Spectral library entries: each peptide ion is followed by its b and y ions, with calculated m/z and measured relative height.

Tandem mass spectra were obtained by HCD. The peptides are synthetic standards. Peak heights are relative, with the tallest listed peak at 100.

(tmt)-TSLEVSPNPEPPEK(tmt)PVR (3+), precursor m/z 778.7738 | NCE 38
175.119	14	y1
331.218	11	b1
364.753	13	y4²⁺
371.240	10	y3
418.250	17	b2
429.274	1	y5²⁺
477.800	12	y6²⁺
526.327	100	y7²⁺
531.334	24	b3
590.848	1	y8²⁺
639.374	18	y9²⁺
660.377	94	b4
696.396	1	y10²⁺
728.498	13	y4
744.922	5	y11²⁺
759.445	46	b5
788.438	2	y12²⁺
846.477	52	b6
857.541	2	y5
943.530	1	b7
954.593	14	y6
1051.646	67	y7
1057.573	20	b8
1180.689	3	y8
1277.741	13	y9
1283.668	3	b10
1391.784	2	y10
1488.837	4	y11
1575.869	1	y12

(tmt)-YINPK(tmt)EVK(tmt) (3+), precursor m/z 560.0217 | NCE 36
376.276	100	y1
393.234	63	b1
475.344	37	y2
481.326	5	y4²⁺
506.318	43	b2
529.852	98	y5²⁺
537.839	34	b5²⁺
586.874	68	y6²⁺
602.361	43	b6²⁺
604.387	26	y3
620.361	61	b3
643.416	66	y7²⁺
651.895	28	b7²⁺
1058.697	15	y5
1172.740	4	y6

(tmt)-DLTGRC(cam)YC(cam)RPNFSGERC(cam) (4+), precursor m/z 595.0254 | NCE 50
179.048	28	y1
335.150	14	y2
345.197	100	b1
386.729	16	b5²⁺
435.182	1	y7²⁺
458.281	24	b2
464.192	2	y3
466.745	6	b6²⁺
521.214	9	y4
541.596	1	b11³⁺
548.276	4	b7²⁺
559.329	9	b3
561.759	2	y9²⁺
608.246	10	y5
616.350	6	b4
628.292	3	b8²⁺
723.306	2	y11²⁺
869.357	3	y7
966.410	5	y8

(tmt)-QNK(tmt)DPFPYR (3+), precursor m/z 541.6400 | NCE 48
120.081	12	imm(F)
175.119	68	y1
338.182	3	y2
358.229	23	b1
415.268	11	b3²⁺
435.235	28	y3
472.272	16	b2
472.782	74	b4²⁺
521.308	5	b5²⁺
582.303	6	y4
594.843	3	b6²⁺
679.356	100	y5

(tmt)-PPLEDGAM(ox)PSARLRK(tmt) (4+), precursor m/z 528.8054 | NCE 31
327.223	18	b1
352.900	18	y7³⁺
376.276	18	y1
444.597	100	y10³⁺
482.940	27	y11³⁺
537.360	55	b3
602.363	18	y8²⁺
666.402	36	b4
781.429	55	b5
838.451	18	b6
909.488	18	b7

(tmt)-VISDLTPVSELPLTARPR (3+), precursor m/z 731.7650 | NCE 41
175.119	7	y1
250.159	1	y4²⁺
272.172	13	y2
300.682	1	y5²⁺
329.239	27	b1
357.224	2	y6²⁺
405.751	28	y7²⁺
428.273	1	y3
442.323	15	b2
462.293	8	y8²⁺
499.310	3	y4
529.355	8	b3
570.330	3	y10²⁺
600.358	6	y5
644.382	100	b4
668.391	10	y12²⁺
713.442	5	y6
718.915	2	y13²⁺
757.466	46	b5
775.457	5	y14²⁺
810.494	41	y7
858.513	67	b6
876.486	1	y16²⁺
923.578	6	y8
933.028	2	y17²⁺
1052.621	3	y9
1054.635	3	b8
1139.653	9	y10
1141.667	3	b9
1238.722	2	y11
1270.709	2	b10
1335.774	6	y12

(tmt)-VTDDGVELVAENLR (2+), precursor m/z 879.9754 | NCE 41
175.119	100	y1
288.203	22	y2
329.239	68	b1
402.246	49	y3
430.286	18	b2
531.289	10	y4
545.313	47	b3
602.326	17	y5
660.340	58	b4
701.394	12	y6
717.362	63	b5
814.478	29	y7
816.430	43	b6
943.521	9	y8
945.473	85	b7
1042.589	3	y9
1058.557	28	b8
1099.611	62	y10
1157.625	7	b9
1214.638	21	y11
1228.662	3	b10
1329.664	5	y12
1357.705	1	b11
1430.712	9	y13
1584.832	4	b13

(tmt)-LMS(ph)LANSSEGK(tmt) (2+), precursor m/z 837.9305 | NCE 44
343.254	100	b1
376.276	41	y1
433.297	41	y2
474.295	33	b2
562.340	16	y3
649.372	11	y4
736.404	13	y5
850.447	11	y6
921.484	9	y7

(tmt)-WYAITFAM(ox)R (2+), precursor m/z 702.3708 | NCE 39
175.119	100	y1
322.154	4	y2
393.191	2	y3
416.250	90	b1
540.260	2	y4
579.313	51	b2
641.308	3	y5
650.350	83	b3
754.392	4	y6
763.434	55	b4
825.429	4	y7
864.482	48	b5
988.492	5	y8
1011.550	11	b6
1082.587	16	b7